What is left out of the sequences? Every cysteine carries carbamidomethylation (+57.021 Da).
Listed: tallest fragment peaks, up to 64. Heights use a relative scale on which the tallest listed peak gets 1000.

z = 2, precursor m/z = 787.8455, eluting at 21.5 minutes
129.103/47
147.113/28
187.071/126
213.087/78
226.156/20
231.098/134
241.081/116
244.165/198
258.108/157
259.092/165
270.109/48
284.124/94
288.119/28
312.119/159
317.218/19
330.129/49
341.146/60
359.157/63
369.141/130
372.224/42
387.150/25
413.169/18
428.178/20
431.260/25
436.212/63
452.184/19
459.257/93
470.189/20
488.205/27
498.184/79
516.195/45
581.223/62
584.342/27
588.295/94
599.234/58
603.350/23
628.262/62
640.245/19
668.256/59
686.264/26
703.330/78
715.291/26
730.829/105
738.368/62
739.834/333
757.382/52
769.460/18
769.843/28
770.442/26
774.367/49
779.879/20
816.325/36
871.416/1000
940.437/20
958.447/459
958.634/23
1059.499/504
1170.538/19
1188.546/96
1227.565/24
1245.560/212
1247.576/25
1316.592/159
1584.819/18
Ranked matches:
  EEAGETSPADESGAPK: 0.99
Theoretical neutral mass: 1573.6744 Da | Precursor error: +1.3 ppm | Backbone bonds with an ion: 13 of 15 | From protein: Zinc fingers and homeoboxes protein 1 (ZHX1, Q9UKY1) | Neutral mass: 1573.676 Da | Order not fixed by the main ion series: G13-A14
Fragment matches: 129.103 -> y1-H2O, 147.113 -> y1, 187.071 -> internal GE, 226.156 -> y2-H2O, 231.098 -> a2, 241.081 -> b2-H2O, 244.165 -> y2, 258.108 -> internal EAG, 259.092 -> b2, 270.109 -> internal GET-H2O, 284.124 -> internal PAD, 288.119 -> internal GET, 312.119 -> b3-H2O, 330.129 -> b3, 359.157 -> a4, 369.141 -> b4-H2O, 372.224 -> y4, 387.150 -> b4, 413.169 -> internal PADE, 436.212 -> y9++, 459.257 -> y5, 498.184 -> b5-H2O, 516.195 -> b5, 588.295 -> y6, 599.234 -> b6-H2O, 686.264 -> b7-H2O, 703.330 -> y7, 774.367 -> y8, 871.416 -> y9, 940.437 -> y10-H2O, 958.447 -> y10, 1059.499 -> y11, 1170.538 -> y12-H2O, 1188.546 -> y12, 1245.560 -> y13, 1316.592 -> y14

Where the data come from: The sample was prepared from Homo sapiens. Conditions of this sample: strain: U2OS; treatment: hydroxyurea; time: 24 h; extract: His10-SUMO-2 conjugate purification (denaturing). The proteins had been digested by trypsin. Fragmentation was done with HCD.